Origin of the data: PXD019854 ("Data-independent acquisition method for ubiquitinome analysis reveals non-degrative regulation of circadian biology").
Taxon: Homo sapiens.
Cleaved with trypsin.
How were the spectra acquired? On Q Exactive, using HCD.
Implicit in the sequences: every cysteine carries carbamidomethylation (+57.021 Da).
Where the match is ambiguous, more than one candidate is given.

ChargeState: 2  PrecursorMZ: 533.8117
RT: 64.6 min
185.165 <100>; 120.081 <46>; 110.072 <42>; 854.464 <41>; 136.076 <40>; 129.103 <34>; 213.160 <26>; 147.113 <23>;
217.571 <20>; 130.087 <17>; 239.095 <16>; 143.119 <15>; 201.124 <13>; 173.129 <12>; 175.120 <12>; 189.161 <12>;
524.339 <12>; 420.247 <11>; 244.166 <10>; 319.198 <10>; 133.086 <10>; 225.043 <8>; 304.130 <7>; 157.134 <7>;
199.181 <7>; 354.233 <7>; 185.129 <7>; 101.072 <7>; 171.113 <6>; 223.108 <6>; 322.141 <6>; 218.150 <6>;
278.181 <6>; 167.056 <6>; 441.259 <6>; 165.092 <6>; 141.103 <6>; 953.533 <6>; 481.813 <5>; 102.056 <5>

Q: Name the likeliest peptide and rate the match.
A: LVSSFLTTAK (99%)

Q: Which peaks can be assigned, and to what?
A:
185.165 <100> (a2); 120.081 <46> (imm. F); 110.072 <42> (?); 854.464 <41> (y8); 136.076 <40> (?); 129.103 <34> (y1-H2O); 213.160 <26> (b2); 147.113 <23> (y1);
217.571 <20> (?); 130.087 <17> (y1-NH3); 239.095 <16> (?); 143.119 <15> (?); 201.124 <13> (y2-NH3); 173.129 <12> (?); 175.120 <12> (?); 189.161 <12> (?);
524.339 <12> (?); 420.247 <11> (y4); 244.166 <10> (?); 319.198 <10> (y3); 133.086 <10> (?); 225.043 <8> (?); 304.130 <7> (internal-SSF-H2O); 157.134 <7> (?);
199.181 <7> (?); 354.233 <7> (?); 185.129 <7> (?); 101.072 <7> (?); 171.113 <6> (?); 223.108 <6> (?); 322.141 <6> (internal-SSF); 218.150 <6> (y2);
278.181 <6> (?); 167.056 <6> (?); 441.259 <6> (?); 165.092 <6> (?); 141.103 <6> (?); 953.533 <6> (y9); 481.813 <5> (?); 102.056 <5> (?)

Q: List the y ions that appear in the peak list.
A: y1, y2, y3, y4, y8 and y9.